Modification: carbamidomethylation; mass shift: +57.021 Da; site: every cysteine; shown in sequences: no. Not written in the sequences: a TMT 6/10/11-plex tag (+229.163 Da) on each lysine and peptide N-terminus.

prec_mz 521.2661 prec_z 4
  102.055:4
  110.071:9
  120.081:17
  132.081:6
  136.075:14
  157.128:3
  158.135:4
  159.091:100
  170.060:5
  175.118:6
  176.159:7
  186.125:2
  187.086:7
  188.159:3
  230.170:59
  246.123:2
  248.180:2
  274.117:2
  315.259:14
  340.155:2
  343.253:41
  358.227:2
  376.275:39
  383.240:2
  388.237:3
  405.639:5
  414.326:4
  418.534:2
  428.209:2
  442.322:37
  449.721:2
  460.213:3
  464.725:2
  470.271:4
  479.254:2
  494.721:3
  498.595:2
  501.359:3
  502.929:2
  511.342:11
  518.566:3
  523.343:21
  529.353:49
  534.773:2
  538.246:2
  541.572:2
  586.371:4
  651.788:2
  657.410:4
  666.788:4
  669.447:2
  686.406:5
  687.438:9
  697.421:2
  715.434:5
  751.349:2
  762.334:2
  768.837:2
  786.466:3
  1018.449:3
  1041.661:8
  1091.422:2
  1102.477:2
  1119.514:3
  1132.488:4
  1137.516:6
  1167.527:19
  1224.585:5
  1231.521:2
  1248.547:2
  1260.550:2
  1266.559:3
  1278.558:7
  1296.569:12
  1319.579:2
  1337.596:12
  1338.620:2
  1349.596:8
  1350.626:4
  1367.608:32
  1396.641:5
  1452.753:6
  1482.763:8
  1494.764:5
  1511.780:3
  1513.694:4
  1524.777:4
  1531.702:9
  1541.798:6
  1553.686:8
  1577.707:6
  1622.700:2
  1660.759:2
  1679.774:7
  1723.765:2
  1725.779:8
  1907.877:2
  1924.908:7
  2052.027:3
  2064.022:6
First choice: IVSWAENGQGSYFK plus a calcium ion in place of two protons (+37.947 Da), site not determined
ID confidence: 0.90
Annotated peaks:
ion	m/z
immonium W	159.091
cleaved tag	230.170
b3	529.353
b1	343.253
y1	376.275
b2	442.322
y10	1367.608
y2	523.343
immonium F	120.081
a1	315.259
immonium Y	136.075
y9	1296.569
b3-18	511.342
a4	687.438
y11	1553.686
y10-18	1349.596
y9-18	1278.558
y3	686.406
b4	715.434
b11	1396.641
a2	414.326
a3	501.359
b5	786.466
internal SW	274.117
y11-17(2+)	768.837
y12-18	1622.700
b4-18	697.421
internal SW-28	246.123

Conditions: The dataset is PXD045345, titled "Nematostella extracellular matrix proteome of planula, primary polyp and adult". Derived from Nematostella vectensis. Experimental condition: material: decellularized mesoglea (extracellular matrix). The peptides come from proteins digested with trypsin. Measurements were performed with Q Exactive as the instrument.